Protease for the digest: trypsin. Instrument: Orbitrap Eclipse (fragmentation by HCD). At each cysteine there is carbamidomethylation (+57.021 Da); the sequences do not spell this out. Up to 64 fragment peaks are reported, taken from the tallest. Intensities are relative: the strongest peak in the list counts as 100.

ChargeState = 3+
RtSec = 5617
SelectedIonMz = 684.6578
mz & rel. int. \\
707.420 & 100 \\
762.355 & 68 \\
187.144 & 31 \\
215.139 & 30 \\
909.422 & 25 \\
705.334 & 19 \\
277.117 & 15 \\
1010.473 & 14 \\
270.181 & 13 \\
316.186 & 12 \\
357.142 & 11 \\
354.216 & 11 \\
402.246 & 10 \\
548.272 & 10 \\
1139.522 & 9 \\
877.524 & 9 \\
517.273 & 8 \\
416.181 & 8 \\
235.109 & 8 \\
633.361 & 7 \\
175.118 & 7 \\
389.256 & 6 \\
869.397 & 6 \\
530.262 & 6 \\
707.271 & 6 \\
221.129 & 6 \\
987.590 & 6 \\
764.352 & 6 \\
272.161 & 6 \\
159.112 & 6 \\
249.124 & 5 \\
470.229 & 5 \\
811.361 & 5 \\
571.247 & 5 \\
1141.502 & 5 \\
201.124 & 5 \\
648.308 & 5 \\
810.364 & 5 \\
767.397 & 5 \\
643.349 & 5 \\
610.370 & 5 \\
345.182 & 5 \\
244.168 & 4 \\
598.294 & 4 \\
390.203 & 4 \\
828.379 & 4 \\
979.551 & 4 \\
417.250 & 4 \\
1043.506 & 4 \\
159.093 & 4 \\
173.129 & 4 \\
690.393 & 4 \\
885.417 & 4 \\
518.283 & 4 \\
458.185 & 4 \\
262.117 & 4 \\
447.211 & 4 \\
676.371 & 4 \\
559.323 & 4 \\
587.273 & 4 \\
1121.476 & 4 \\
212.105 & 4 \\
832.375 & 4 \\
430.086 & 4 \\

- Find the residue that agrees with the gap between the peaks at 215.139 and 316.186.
  The gap amounts to 101.047; the matching residue is threonine (T) at residue mass 101.048.

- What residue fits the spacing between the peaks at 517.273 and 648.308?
  It works out to 131.035, which fits methionine (M) (residue mass 131.040).

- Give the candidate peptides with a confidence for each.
  1. TLTPSGDLQETFGGMDQVR - near certain

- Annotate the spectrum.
  175.118 y1 | 187.144 a2 | 215.139 b2 | 262.117 int. FGG | 316.186 b3 | 357.142 int. PSGD | 402.246 y3 | 517.273 y4 | 648.308 y5 | 705.334 y6 | 762.355 y7 | 767.397 b8-H2O | 811.361 y15-H2O^2 | 909.422 y8 | 1010.473 y9 | 1139.522 y10

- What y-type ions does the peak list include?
  y1, y3, y4, y5, y6, y7, y8, y9 and y10.

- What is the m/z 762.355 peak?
  The peak at m/z 762.355 is y7: the last 7 residues (GGMDQVR), charge 1+.

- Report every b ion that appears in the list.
  b2 and b3.

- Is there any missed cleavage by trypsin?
  Missed cleavages: none.